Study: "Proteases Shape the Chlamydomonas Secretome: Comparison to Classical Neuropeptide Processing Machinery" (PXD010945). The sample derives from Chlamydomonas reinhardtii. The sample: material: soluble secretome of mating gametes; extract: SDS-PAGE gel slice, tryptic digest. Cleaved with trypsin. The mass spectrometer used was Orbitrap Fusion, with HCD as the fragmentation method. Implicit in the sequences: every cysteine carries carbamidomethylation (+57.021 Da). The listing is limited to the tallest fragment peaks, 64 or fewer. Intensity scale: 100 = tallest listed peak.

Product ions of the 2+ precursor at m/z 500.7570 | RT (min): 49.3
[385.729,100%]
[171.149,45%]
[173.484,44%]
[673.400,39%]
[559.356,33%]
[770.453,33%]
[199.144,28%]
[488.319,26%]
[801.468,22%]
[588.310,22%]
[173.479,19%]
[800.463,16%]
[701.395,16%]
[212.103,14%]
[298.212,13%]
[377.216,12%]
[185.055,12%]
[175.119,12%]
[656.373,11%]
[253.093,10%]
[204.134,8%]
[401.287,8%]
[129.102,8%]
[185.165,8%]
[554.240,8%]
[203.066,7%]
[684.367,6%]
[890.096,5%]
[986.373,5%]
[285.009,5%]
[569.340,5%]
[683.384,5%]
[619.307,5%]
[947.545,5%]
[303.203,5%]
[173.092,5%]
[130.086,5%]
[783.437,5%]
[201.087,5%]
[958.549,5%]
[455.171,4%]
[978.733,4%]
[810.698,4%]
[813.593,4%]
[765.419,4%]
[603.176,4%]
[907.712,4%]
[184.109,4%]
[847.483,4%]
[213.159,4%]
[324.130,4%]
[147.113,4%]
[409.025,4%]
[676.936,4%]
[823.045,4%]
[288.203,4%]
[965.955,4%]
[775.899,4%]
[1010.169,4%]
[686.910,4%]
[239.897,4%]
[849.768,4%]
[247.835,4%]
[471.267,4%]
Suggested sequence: DDPNASLLR - 0.99
Modifications: none | Elemental formula: C41H69N13O16 | Precursor mass error: +0.9 ppm | Explained intensity: 39% | Bonds covered: 7 of 8 | Protein match: Ribokinase (CHLRE_10g424500v5, A0A2K3D9E8) | Location: 66-74 | Protein's organism: Chlamydomonas reinhardtii | Order taken from the database: none
Peaks accounted for:
y1	175.12
a2	203.07
y2	288.20
y7-NH3 2+	377.22
y7 2+	385.73
y3	401.29
y4	488.32
y5	559.36
y6-NH3	656.37
y6	673.40
y7	770.45
Looks chimeric with: VVVLGNGGVGK/2 at m/z 499.80, with y1 147.11, b2 199.14, y2 204.13, b3 298.21, y3 303.20, y7 588.31, y8 701.40, y9 800.46